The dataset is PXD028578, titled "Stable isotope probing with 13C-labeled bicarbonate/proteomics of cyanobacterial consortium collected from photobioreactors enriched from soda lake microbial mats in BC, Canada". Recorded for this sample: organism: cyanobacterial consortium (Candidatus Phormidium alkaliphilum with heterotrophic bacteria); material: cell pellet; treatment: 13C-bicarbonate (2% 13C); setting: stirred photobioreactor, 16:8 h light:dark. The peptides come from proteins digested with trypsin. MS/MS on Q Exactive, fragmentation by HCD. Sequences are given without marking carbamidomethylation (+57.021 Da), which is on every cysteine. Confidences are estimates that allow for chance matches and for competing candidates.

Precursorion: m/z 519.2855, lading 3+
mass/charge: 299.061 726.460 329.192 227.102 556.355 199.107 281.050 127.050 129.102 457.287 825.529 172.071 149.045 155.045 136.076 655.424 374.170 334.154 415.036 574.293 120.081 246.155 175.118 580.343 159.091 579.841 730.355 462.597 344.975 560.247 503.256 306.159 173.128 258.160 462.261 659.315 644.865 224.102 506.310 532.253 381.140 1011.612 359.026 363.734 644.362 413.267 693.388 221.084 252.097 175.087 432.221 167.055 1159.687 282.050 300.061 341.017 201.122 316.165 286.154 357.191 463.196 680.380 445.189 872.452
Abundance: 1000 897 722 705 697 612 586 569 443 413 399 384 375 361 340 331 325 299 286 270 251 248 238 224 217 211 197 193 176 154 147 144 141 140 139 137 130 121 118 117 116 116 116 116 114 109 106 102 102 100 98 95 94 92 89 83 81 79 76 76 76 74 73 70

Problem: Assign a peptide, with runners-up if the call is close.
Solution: GNPEFWVAVVKPGR [99%]

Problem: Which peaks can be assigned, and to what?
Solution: F immonium at 120.08; b2-NH3 at 155.05; W immonium at 159.09; b2 at 172.07; y1 at 175.12; b3-NH3 at 252.10; y3 at 329.19; int WVA at 357.19; y7++ at 363.73; int PEF at 374.17; b4-NH3 at 381.14; y8++ at 413.27; int EFW-H2O at 445.19; y4 at 457.29; y12+++ at 462.26; y12+++ iso1 at 462.60; int EFW at 463.20; y9++ at 506.31; y5 at 556.36; int PEFW at 560.25; y10++ at 579.84; y10++ iso1 at 580.34; y11++ at 644.36; y11++ iso1 at 644.87; y6 at 655.42; int PEFWV at 659.32; y7 at 726.46; int PEFWVA at 730.36; y8 at 825.53; y9 at 1011.61